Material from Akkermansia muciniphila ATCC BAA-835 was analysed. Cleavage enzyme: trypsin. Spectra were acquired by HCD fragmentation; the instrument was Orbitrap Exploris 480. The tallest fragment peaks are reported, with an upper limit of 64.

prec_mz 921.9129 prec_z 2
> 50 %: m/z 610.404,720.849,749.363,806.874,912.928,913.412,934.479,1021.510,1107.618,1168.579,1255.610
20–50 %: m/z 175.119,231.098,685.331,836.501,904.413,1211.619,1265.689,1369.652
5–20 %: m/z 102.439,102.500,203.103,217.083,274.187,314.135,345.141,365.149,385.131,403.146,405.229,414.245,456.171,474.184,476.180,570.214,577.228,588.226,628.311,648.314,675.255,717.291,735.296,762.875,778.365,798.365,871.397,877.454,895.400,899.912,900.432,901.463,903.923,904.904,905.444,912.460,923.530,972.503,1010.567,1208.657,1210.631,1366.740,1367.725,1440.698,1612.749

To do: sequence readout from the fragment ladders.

The precursor is at m/z 921.9129, its charge is 2+, and its neutral mass is 1841.811 Da.

y ladder (C-terminus first), start = water + proton (19.018):
y1 175.119: +156.101 = R
y2 274.187: +99.068 = V
y3 405.229: +131.042 = M
y5 648.314: +243.085 = tentatively D + Q, or E + N, or G + W, order unknown
y6 749.363: +101.049 = T
y7 877.454: +128.091 = K
y8 934.479: +57.025 = G
y9 1021.510: +87.031 = S
y10 1168.579: +147.069 = F
y11 1255.610: +87.031 = S
y12 1369.652: +114.042 = N
y13 1440.698: +71.046 = A
y15 1612.749: +172.051 = tentatively D + G, order unknown
Delta mass, final y ion to intact peptide (MH+): 230.07 = maybe D + D

Reading from the N-terminal end, the b series starts at a proton (1.007):
b2 231.098: +230.091 = tentatively E + T, or M + V, order unknown
b4 403.146: +172.048 = tentatively D + G, order unknown
b5 474.184: +71.038 = A
b6 588.226: +114.042 = N
b7 675.255: +87.029 = S

Combined: (230.091 Da)(172.048 Da)ANSFSGKT(243.085 Da)MVR. These steps give only the mass of each gap.

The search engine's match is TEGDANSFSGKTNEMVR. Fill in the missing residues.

230.091: TE, 230.090 by calculation
172.048: GD, 172.048 by calculation
243.085: NE, 243.086 by calculation
Peptide mass: 1841.821 Da (calculated).

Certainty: probable
Fragment annotation:
175.119 y1
274.187 y2
405.229 y3
648.314 y5
749.363 y6
877.454 y7
934.479 y8
1021.510 y9
1168.579 y10
1255.610 y11
628.311 y11^2+
1369.652 y12
685.331 y12^2+
1440.698 y13
720.849 y13^2+
778.365 y14^2+
1612.749 y15
806.874 y15^2+
871.397 y16^2+
231.098 b2
403.146 b4
474.184 b5
588.226 b6
675.255 b7
798.365 y15-17^2+
385.131 b4-18
456.171 b5-18
570.214 b6-18
203.103 a2
913.412 prec-17^2+
345.141 internal TNE
Probable co-eluting peptide: MTDQTGTPSSPEPPKLR (2+), giving b4 476.180, b5 577.228, y5 610.404, b7 735.296, y7 836.501, y8 923.530, y9 1010.567, y10 1107.618, y11 1208.657, y12 1265.689, y13 1366.740